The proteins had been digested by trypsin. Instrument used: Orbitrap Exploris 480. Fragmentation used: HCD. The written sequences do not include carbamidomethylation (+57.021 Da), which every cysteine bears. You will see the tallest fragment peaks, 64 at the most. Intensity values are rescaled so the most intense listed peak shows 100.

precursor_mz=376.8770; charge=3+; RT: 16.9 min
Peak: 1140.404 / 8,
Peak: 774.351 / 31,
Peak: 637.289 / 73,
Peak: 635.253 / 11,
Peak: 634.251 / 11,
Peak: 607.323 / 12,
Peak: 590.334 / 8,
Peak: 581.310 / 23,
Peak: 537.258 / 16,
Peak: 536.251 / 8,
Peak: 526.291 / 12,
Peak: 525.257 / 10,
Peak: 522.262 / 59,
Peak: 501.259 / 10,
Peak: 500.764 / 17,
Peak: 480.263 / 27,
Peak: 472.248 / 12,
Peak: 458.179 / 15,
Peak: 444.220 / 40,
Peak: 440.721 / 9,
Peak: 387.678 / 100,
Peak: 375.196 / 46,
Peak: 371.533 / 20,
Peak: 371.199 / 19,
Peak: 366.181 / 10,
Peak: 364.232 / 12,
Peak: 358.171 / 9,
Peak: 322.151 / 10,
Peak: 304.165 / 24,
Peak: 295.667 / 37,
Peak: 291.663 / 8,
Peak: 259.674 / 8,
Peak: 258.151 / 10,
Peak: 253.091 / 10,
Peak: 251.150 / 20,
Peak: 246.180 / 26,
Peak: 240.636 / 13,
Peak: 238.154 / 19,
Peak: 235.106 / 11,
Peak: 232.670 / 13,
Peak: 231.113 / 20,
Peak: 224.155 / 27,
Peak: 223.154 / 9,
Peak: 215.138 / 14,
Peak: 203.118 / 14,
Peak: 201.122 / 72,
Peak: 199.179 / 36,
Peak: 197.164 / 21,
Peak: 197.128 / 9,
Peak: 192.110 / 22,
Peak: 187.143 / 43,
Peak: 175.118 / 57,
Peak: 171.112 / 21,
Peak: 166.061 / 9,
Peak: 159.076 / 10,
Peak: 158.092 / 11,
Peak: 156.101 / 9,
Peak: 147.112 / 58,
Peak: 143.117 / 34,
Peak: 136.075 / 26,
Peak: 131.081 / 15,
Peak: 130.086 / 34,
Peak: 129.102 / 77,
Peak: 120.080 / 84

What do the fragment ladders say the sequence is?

Since the precursor at m/z 376.8770 has charge 3+, its neutral mass is 1127.609 Da.

Starting from water plus a proton (19.018), the y series reads from the C-terminus:
y1 175.118: +156.100 = R
y2 304.165: +129.047 = E
y3 375.196: +71.031 = A
y4 522.262: +147.066 = F
y5 637.289: +115.027 = D
y6 774.351: +137.062 = H
Last y ion to MH+: 354.27 = an unassigned stretch

These singly charged ions give only part of the sequence: (354.27 Da)HDFAER.

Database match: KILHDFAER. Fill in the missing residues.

354.27: KIL, 354.263 by calculation
Peptide mass: 1127.609 Da (calculated).

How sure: high
Peaks accounted for: imm(F) at 120.080, y1-NH3+ at 158.092, y1+ at 175.118, int(LH-CO) at 223.154, b4-NH3++ at 238.154, int(LH) at 251.150, int(HD) at 253.091, b5-NH3++ at 295.667, y2+ at 304.165, y3-NH3+ at 358.171, int(ILH) at 364.232, parent-NH3+++ at 371.199, parent-NH3+++ iso1 at 371.533, y3+ at 375.196, y6++ at 387.678, y7++ at 444.220, y8++ at 500.764, y4+ at 522.262, b5-NH3+ at 590.334, y5+ at 637.289, y6+ at 774.351